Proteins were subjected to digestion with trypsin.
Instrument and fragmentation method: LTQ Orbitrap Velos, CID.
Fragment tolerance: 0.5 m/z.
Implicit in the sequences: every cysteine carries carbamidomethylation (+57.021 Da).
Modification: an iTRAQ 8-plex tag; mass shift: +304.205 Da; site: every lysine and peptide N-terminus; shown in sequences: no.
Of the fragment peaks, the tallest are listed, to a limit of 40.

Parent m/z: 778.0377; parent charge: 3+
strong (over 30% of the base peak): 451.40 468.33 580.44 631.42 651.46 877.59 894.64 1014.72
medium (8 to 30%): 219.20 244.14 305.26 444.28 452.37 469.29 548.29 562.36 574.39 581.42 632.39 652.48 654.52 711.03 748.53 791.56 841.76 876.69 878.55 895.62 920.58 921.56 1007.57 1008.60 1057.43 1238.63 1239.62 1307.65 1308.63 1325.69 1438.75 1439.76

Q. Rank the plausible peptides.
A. YYCESCASLQDAEK
Est. probability: 0.99

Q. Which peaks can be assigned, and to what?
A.
m/z 651.46: y3
m/z 580.44: y2
m/z 451.40: y1
m/z 894.64: y5
m/z 468.33: b1
m/z 631.42: b2
m/z 895.62: y5 13C
m/z 652.48: y3 13C
m/z 562.36: y2-H2O
m/z 654.52: b8-H2O²⁺ or y9-H2O²⁺
m/z 581.42: y2 13C
m/z 1238.63: b7
m/z 1007.57: y6 or b5
m/z 920.58: b4
m/z 1307.65: b8-H2O
m/z 711.03: b9-H2O²⁺
m/z 452.37: y1 13C
m/z 841.76: b11²⁺
m/z 1438.75: b9
m/z 574.39: y8-H2O²⁺
m/z 1308.63: b8-H2O 13C
m/z 469.29: b1 13C
m/z 1325.69: y9 or b8
m/z 632.39: b2 13C
m/z 548.29: y7²⁺
m/z 791.56: b3
m/z 1439.76: b9 13C
m/z 748.53: y4-H2O
m/z 921.56: b4 13C
m/z 1239.62: b7 13C

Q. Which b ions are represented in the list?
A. b1, b2, b3, b4, b7, b9 and b11.

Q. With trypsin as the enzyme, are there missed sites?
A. Zero.

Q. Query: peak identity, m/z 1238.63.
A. The peak at m/z 1238.63 is assigned to b7, which represents the first 7 residues (YYCESCA), charge 1+.

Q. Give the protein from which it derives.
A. ubiquitinyl hydrolase 1 (Usp35, F1M8S4, Rattus norvegicus), residues 770 to 783.